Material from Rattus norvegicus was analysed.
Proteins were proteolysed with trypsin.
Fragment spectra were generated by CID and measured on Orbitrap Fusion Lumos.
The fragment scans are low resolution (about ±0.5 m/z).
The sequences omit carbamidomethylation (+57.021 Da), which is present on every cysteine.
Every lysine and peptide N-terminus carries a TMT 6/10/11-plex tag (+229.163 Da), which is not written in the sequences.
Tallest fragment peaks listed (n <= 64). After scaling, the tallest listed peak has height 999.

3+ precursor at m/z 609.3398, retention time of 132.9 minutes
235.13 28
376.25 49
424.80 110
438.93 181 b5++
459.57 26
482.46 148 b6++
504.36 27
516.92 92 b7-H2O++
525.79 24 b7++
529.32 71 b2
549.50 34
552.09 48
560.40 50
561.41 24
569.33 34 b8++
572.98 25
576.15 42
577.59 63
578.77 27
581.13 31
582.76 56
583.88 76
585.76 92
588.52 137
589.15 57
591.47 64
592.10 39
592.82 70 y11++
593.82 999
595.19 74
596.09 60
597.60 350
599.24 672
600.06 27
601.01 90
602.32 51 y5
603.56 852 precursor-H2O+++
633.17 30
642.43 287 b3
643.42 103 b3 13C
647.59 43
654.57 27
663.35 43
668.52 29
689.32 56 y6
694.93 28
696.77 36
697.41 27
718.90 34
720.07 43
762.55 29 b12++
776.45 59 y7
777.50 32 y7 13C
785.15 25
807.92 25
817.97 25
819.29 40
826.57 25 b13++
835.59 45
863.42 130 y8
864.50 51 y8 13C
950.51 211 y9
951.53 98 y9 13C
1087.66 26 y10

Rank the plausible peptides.
1. IWIPHSSSSSVLQR (prob. 99%)